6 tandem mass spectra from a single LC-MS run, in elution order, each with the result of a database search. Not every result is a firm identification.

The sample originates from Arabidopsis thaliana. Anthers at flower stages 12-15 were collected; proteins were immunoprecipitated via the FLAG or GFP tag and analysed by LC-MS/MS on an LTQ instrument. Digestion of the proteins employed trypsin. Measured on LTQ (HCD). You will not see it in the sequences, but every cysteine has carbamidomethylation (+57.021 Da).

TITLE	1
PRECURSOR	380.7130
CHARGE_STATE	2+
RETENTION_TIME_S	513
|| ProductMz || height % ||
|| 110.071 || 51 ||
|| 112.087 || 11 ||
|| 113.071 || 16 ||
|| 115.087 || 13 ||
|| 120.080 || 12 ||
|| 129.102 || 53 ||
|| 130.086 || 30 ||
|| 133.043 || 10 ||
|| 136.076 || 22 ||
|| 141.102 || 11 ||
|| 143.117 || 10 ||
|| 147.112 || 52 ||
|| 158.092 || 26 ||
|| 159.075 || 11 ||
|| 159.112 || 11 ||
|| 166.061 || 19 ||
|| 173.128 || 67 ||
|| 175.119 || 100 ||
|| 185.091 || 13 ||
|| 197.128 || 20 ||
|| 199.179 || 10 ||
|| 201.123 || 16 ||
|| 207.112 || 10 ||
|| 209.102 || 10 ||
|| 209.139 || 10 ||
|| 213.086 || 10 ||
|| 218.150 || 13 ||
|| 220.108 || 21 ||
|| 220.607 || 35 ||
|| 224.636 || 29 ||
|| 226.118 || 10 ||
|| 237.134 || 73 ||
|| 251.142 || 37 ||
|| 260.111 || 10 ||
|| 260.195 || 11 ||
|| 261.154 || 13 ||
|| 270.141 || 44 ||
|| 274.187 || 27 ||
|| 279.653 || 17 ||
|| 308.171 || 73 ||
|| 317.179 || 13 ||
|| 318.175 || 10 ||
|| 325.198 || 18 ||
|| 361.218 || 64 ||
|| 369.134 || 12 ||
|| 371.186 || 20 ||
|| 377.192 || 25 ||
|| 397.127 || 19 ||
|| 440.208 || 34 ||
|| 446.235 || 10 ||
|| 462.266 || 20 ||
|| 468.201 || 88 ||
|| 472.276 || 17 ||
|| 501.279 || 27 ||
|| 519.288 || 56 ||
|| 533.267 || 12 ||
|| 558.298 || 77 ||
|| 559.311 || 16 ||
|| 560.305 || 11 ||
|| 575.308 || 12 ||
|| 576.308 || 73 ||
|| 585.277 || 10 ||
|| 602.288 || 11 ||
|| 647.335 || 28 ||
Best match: LSELGNK [likely, 75%]; or other [long shot, 25%]
Matched peaks:
129.10,y1-H2O
130.09,y1-NH3
147.11,y1
173.13,a2
201.12,b2
261.15,y2
318.18,y3
560.31,y5
647.34,y6

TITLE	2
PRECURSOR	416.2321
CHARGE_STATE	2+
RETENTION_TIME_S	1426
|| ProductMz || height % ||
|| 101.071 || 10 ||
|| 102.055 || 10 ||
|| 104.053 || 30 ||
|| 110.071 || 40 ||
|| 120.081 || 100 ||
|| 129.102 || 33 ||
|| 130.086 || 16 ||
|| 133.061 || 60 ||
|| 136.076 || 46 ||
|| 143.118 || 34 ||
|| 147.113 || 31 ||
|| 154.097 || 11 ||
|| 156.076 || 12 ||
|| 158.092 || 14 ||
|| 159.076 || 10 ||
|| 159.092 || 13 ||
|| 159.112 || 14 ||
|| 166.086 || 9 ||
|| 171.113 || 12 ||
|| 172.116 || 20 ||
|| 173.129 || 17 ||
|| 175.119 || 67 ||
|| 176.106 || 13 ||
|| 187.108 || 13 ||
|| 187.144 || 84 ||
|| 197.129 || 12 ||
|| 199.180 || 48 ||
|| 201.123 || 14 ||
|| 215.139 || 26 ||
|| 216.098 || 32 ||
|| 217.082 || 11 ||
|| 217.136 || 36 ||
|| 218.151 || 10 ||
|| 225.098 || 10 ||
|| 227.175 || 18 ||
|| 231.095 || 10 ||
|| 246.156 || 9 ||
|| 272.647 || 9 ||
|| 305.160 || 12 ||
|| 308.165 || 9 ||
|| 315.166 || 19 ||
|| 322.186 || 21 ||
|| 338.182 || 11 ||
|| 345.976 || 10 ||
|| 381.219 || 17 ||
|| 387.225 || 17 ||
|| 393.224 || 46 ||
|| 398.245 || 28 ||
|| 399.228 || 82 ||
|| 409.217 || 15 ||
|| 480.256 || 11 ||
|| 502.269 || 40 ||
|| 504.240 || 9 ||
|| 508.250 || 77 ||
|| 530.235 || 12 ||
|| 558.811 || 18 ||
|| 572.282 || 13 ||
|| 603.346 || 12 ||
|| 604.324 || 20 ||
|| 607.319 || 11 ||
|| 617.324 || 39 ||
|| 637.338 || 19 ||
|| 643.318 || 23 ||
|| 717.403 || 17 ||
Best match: LTLEEAR [long shot, 35%]; or other [likely, 65%]
Matched peaks:
102.06,immonium E
158.09,y1-NH3
175.12,y1
187.14,a2
197.13,b2-H2O
215.14,b2
246.16,y2
504.24,y4
617.32,y5

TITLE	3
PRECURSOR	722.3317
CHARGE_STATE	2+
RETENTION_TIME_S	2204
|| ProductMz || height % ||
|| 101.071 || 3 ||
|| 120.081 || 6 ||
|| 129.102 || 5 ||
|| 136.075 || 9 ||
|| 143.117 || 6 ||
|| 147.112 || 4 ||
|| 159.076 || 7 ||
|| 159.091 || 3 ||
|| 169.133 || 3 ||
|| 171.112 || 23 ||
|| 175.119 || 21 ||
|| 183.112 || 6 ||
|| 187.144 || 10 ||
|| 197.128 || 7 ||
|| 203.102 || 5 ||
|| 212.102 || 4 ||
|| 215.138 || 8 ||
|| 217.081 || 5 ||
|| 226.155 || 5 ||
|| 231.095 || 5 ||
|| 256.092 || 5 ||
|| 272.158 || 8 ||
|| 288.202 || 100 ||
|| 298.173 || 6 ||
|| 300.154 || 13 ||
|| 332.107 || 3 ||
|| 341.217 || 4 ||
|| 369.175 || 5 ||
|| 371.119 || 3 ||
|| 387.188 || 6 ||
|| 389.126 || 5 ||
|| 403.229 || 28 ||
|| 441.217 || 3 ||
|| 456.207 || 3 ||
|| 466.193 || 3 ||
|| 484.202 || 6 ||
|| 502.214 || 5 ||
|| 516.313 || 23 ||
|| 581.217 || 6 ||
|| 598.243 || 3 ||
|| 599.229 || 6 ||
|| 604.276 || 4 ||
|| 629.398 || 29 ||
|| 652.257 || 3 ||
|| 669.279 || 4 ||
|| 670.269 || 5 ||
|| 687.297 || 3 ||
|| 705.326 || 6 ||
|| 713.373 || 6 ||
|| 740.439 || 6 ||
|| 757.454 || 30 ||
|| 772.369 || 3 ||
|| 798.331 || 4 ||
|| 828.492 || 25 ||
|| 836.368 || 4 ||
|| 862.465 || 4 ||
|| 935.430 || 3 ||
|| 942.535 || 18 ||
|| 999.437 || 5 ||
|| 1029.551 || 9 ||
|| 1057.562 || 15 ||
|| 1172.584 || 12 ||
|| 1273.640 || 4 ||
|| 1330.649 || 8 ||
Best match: unidentified
Seems to contain ions of: LGTDDNAQLLDIR, charge 2, m/z 722.38; its peaks: b2 171.11, y1 175.12, y2 288.20, b4 387.19, y3 403.23, b5 502.21, y4 516.31, y5 629.40, b7 687.30, y6 757.45, y7 828.49, y8 942.54, y9 1057.56, y10 1172.58, y11 1273.64

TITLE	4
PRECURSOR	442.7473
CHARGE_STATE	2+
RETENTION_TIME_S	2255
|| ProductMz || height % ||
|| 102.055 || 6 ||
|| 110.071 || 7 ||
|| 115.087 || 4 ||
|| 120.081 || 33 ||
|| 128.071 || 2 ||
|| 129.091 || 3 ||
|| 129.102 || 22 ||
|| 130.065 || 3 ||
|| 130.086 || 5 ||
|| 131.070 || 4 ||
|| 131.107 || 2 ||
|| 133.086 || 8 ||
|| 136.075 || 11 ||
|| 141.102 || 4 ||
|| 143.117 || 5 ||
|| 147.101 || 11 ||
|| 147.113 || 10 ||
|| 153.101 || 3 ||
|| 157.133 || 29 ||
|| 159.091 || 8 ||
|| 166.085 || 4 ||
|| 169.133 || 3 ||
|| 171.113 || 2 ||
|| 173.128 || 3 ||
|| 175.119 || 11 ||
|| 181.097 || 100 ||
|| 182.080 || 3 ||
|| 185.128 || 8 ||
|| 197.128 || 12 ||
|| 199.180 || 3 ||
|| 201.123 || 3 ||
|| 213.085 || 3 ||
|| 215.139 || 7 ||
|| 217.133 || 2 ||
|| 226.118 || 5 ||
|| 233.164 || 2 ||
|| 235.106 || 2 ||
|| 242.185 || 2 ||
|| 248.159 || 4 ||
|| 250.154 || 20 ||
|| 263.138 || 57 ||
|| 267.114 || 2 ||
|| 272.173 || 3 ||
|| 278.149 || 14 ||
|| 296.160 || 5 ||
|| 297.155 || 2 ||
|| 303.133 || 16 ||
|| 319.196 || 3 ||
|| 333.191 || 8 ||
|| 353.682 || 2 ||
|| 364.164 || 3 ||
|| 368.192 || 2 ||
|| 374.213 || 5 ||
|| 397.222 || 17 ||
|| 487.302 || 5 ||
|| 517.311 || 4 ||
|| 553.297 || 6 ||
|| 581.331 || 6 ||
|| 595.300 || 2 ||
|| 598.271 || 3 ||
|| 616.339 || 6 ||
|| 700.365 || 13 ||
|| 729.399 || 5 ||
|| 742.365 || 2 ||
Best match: ALFSFATK [likely, 75%]; or other [long shot, 25%]
Matched peaks:
120.08,immonium F
129.10,y1-H2O
130.09,y1-NH3
147.11,y1
157.13,a2
185.13,b2
248.16,y2
319.20,y3
553.30,y5
700.37,y6

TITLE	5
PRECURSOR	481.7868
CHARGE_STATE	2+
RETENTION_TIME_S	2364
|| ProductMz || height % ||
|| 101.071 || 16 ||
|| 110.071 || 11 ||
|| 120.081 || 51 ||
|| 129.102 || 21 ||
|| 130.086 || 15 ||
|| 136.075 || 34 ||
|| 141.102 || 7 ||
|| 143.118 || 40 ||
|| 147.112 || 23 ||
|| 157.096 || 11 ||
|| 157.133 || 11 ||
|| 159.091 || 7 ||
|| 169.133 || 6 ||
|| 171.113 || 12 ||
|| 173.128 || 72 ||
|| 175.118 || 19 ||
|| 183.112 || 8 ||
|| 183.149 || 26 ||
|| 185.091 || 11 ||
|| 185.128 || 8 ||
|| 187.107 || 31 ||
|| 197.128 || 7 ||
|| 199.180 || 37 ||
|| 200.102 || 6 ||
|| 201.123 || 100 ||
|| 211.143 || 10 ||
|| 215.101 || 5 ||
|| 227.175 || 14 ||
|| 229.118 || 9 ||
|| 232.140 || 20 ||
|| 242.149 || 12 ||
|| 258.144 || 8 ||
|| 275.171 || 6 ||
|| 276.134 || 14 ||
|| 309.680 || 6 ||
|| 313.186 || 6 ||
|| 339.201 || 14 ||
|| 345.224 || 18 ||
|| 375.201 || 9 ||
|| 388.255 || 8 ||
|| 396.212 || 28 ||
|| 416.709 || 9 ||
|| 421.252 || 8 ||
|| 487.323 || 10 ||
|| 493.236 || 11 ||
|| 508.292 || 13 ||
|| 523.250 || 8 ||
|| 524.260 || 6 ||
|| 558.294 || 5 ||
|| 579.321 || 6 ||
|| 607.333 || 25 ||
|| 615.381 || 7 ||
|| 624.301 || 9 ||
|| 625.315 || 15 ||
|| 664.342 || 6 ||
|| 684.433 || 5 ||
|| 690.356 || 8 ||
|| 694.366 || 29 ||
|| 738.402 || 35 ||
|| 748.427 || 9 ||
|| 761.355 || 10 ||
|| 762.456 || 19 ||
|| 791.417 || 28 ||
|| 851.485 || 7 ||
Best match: SLFQVLQK [very likely, 95%]
PTMs: none
Precursor error: -0.6 ppm
Cleavages seen: 6 of 7
Matched peaks:
101.07,immonium Q
120.08,immonium F
129.10,y1-H2O
130.09,y1-NH3
147.11,y1
173.13,a2
183.11,b2-H2O
201.12,b2
258.14,y2-NH3
275.17,y2
375.20,FQV internal
388.26,y3
487.32,y4
558.29,b5-NH3
615.38,y5
762.46,y6

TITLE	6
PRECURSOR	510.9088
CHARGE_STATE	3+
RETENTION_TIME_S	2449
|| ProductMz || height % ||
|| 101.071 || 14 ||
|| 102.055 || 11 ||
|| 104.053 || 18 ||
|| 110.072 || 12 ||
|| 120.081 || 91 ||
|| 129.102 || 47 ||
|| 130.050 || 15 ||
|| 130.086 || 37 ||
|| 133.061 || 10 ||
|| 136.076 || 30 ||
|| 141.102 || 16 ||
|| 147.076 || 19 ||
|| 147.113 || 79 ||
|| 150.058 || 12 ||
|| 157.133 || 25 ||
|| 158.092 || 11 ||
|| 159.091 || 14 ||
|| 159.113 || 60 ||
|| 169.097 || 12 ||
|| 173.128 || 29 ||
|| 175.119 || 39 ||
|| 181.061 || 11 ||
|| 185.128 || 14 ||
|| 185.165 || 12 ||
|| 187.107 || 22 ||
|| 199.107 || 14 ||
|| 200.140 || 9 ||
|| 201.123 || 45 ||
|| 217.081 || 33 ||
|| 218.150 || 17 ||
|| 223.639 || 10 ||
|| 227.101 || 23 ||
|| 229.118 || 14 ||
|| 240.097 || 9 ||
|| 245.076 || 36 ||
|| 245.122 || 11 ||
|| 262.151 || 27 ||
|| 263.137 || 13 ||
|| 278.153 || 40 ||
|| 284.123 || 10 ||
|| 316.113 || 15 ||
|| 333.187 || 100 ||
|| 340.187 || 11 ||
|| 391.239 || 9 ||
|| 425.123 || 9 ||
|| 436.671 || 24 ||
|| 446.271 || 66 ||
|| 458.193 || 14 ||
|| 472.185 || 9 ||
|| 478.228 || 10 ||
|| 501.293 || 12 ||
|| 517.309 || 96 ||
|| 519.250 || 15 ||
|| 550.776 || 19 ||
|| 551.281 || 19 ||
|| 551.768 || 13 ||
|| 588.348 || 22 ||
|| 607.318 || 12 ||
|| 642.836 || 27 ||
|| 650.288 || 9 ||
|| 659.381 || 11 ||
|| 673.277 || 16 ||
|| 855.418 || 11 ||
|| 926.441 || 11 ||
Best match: none found